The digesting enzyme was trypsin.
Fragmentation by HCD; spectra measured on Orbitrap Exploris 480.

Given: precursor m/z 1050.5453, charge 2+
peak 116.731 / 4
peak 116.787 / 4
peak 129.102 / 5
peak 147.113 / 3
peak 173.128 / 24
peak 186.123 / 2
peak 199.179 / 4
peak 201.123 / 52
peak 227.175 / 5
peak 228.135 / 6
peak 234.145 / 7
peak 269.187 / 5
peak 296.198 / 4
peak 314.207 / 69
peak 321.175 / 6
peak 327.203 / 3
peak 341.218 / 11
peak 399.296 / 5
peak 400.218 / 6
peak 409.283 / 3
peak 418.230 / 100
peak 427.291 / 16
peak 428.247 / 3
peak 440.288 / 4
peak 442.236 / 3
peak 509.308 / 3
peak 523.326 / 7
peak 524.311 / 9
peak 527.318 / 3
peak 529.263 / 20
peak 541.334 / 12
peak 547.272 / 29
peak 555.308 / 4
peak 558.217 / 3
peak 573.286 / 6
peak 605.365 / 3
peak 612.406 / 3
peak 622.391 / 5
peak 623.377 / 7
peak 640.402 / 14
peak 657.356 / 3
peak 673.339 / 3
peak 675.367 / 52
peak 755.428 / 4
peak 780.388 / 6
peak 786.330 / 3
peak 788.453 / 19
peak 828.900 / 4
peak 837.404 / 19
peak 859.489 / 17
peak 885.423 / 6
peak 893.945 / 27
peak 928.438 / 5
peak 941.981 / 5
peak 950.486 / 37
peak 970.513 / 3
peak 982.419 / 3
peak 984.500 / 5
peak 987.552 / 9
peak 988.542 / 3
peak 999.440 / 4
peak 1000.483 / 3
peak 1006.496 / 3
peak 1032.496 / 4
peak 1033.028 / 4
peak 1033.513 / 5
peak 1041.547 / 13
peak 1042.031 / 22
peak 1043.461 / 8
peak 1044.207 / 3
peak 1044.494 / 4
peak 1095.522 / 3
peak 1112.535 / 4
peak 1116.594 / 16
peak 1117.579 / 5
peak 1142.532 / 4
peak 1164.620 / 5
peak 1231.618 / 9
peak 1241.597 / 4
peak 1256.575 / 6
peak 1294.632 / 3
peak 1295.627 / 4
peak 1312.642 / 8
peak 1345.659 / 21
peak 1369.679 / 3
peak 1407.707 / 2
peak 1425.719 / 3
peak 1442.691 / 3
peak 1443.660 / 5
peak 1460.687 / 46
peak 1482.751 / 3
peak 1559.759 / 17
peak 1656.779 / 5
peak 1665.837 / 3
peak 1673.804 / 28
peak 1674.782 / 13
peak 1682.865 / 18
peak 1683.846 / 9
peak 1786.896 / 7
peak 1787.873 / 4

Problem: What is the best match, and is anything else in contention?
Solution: TVLLNVDNDEQAIKEPSSK
Probability correct: 0.99

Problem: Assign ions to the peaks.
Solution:
418.23 → y(4)
314.21 → b(3)
201.12 → b(2)
675.37 → y(6)
1460.69 → y(13)
950.49 → y(17)^2
547.27 → y(5)
1673.80 → y(15)
893.95 → y(16)^2
173.13 → a(2)
1042.03 → prec-NH3^2
1345.66 → y(12)
529.26 → y(5)-H2O
788.45 → y(7)
837.40 → y(15)^2
1682.87 → b(15)
1559.76 → y(14)
859.49 → y(8)
427.29 → b(4)
1116.59 → y(10)
640.40 → b(6)
1041.55 → prec-H2O^2
541.33 → b(5)
341.22 → internal LLN
524.31 → b(5)-NH3
987.55 → y(9)
1231.62 → y(11)
1312.64 → b(12)
623.38 → b(6)-NH3
1786.90 → y(16)
234.15 → y(2)
523.33 → b(5)-H2O
400.22 → y(4)-H2O
885.42 → y(16)-NH3^2
321.18 → y(3)
228.14 → internal LN
780.39 → y(14)^2
1656.78 → y(15)-NH3
1443.66 → y(13)-NH3
399.30 → a(4)
984.50 → b(9)
941.98 → y(17)-NH3^2
622.39 → b(6)-H2O
227.18 → internal LL
129.10 → y(1)-H2O
296.20 → b(3)-H2O
199.18 → internal LL-CO
440.29 → internal VLLN
755.43 → b(7)
1241.60 → b(11)
1295.63 → b(12)-H2O isotope
657.36 → y(6)-H2O
970.51 → y(9)-NH3
1425.72 → b(13)
1095.52 → b(10)-H2O
147.11 → y(1)
327.20 → internal LNV
409.28 → b(4)-H2O
612.41 → a(6)
673.34 → y(12)^2
1665.84 → b(15)-NH3
1294.63 → b(12)-H2O
1407.71 → b(13)-H2O

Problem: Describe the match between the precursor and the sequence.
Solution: Error in ppm: +0.7 (calculated m/z 1050.5446).

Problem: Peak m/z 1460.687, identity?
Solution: Peak at m/z 1460.687, assigned y(13): the last 13 residues (DNDEQAIKEPSSK), charge 1+.